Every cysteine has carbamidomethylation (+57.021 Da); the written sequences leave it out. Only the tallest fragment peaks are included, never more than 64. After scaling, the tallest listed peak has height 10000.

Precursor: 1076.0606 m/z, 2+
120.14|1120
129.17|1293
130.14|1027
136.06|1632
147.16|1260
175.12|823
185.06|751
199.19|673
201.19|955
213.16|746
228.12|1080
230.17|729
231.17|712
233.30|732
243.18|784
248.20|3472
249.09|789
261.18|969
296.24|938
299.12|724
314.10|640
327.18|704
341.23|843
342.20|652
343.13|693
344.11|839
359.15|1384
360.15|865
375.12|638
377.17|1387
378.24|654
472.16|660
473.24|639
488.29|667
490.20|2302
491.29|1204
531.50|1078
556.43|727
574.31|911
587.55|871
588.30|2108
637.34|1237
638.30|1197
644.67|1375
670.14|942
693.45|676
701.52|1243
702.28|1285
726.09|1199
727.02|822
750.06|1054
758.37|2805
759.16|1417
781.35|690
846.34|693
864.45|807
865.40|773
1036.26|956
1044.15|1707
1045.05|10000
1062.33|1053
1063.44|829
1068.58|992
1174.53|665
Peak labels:
120.14,F immonium
129.17,a1 or y1-H2O
147.16,y1
230.17,y2-H2O
248.20,y2
343.13,b3
359.15,y3-H2O
377.17,y3
472.16,b4-H2O
490.20,b4 or y4
637.34,y5
701.52,b12++
846.34,y7-H2O
864.45,y7
1174.53,b10
Peptide candidates:
  RGEM[Oxidation]QLNTDIINLFLETK, probability 99%
Modifications: oxidation on M4
Formula: C93H155N25O31S
Intensity explained: 25%
Cleavages seen: 8 of 17
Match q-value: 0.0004
Precursor neutral mass: 2150.107 Da

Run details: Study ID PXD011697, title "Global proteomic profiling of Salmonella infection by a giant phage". Origin (species): Salmonella phage SPN3US. The sample: material: cells; medium: M9CA medium with glucose. The proteins were cleaved with trypsin. What were the spectra measured on? Orbitrap Fusion Lumos. The fragment scans are low resolution (about ±0.5 m/z).